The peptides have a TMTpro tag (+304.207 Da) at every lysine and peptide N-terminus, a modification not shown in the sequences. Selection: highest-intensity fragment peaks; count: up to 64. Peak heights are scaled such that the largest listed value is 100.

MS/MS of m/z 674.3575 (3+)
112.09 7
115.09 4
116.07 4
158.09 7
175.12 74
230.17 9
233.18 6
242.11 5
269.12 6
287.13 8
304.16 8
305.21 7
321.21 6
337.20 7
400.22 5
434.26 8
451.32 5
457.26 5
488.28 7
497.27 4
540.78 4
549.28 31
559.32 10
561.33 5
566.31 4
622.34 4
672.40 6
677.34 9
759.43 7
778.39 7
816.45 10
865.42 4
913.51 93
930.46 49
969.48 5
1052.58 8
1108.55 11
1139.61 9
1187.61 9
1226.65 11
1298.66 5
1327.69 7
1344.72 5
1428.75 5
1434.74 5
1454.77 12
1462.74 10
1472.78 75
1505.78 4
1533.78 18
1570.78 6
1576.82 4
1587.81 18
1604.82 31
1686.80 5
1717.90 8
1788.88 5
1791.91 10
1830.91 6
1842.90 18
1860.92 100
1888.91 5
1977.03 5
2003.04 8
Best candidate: EDQTSSRPGSLAALER
ID confidence: 99%
Chemical formula: C77[13C]7H142N24[15N]2O31
Theoretical neutral mass: 2020.0510 Da
Mass error: -0.2 ppm
Matched intensity: 66%
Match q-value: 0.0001
From protein: Smoothelin (Smtn, Q921U8)
Residues whose order the peaks leave open: S6-R7
Explained peaks: 112.09 Imm-R-NH3, 158.09 y1-NH3, 175.12 y1, 242.11 PGS internal, 287.13 y2-NH3, 304.16 y2, 305.21 cleaved tag, 400.22 y3-NH3, 434.26 b1, 457.26 y9++, 488.28 y4, 497.27 PGSLAA internal, 549.28 b2, 559.32 y5, 622.34 y12++, 672.40 y6, 677.34 b3, 759.43 y7, 778.39 b4, 816.45 y8, 865.42 b5, 913.51 y9, 1052.58 y10-NH3, 1108.55 b7, 1139.61 y11-NH3, 1226.65 y12-NH3, 1327.69 y13-NH3, 1344.72 y13, 1434.74 a11, 1454.77 y14-H2O, 1462.74 b11, 1472.78 y14, 1505.78 a12, 1533.78 b12, 1570.78 y15-NH3, 1576.82 a13, 1587.81 y15, 1604.82 b13, 1717.90 b14

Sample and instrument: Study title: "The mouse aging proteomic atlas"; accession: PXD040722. Taxon: Mus musculus. Proteomic atlas of aging across eight mouse tissues (aorta, brain, heart, kidney, liver, lung, gastrocnemius muscle, abdominal skin) from male mice aged 6, 15, 24 and 30 months, with 4 biological replicates per age. Whole-tissue lysates and, for five tissues, a low-soluble protein-enriched fraction were analysed with TMT16plex labelling, so each multiplexed run combines all ages. Enzymatic digestion was performed using trypsin. What were the spectra measured on? Orbitrap Fusion Lumos.